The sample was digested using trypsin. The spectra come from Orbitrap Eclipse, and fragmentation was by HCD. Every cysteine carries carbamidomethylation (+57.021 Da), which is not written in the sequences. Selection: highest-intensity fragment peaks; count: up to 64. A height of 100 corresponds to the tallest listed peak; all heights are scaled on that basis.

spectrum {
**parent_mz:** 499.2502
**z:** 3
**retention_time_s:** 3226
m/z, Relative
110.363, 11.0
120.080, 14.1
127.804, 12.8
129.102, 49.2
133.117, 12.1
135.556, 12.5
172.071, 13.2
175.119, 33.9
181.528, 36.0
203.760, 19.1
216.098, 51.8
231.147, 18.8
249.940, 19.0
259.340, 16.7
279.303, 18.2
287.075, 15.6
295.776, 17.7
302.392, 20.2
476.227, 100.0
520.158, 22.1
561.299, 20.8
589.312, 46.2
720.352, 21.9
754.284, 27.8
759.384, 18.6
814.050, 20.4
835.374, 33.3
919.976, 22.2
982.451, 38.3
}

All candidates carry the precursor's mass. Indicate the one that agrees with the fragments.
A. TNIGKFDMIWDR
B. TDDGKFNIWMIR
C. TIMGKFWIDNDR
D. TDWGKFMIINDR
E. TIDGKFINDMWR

Final answer: A, TNIGKFDMIWDR. Matched b and y ions by option: 7 for A, 1 for B, 1 for C, 1 for D and 1 for E.

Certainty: 0.99
Peak labels: 120.08 -> Imm-F, 175.12 -> y(1), 216.10 -> b(2), 476.23 -> y(3), 589.31 -> y(4), 720.35 -> y(5), 835.37 -> y(6), 982.45 -> y(7)